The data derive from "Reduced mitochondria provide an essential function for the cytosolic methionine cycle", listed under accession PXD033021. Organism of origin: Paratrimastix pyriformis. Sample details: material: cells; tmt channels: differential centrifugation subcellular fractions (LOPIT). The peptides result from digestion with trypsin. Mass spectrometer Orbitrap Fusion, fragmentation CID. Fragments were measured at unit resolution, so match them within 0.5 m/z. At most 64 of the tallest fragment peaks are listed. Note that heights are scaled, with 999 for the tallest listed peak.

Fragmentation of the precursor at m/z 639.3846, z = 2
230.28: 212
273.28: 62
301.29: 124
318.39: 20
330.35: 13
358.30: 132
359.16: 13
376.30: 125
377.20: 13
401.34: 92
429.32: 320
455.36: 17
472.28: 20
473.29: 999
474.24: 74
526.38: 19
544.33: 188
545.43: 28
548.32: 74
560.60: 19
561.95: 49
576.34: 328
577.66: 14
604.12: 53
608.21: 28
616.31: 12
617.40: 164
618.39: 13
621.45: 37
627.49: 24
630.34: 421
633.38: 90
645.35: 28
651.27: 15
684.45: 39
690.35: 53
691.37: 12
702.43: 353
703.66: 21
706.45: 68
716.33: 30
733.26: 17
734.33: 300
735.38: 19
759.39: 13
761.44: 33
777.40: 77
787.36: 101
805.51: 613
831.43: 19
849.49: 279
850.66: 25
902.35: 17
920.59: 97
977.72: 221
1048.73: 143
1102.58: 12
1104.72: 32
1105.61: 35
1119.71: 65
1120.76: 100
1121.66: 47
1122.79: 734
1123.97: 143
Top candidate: [+229.1629]-AGAFGTAPK[+229.1629] (99%)
Theoretical neutral mass: 1276.7545 Da
Precursor error: +0.1 ppm
Share of listed intensity explained: 71%
Protein match: Citrate lyase alpha chain (PAPYR_9652, A0ABQ8U7X2)
Taxon: Paratrimastix pyriformis
Order not fixed by the main ion series: none
Peaks accounted for:
- 473.29: y2
- 805.51: b7
- 630.34: p-H2O^2
- 702.43: y5
- 576.34: b4
- 429.32: b3
- 734.33: b6
- 849.49: y6
- 977.72: y8
- 544.33: y3
- 358.30: b2 or y1-H2O
- 376.30: y1
- 301.29: b1
- 787.36: b7-H2O
- 920.59: y7
- 401.34: a3
- 633.38: b5
- 777.40: a7
- 474.24: y2 M+1
- 548.32: a4
- 706.45: a6
- 273.28: a1
- 684.45: y5-H2O
- 716.33: b6-H2O
- 645.35: y4
- 545.43: y3 M+1
- 850.66: y6 M+1
- 627.49: y4-H2O
- 735.38: b6 M+1
- 377.20: y1 M+1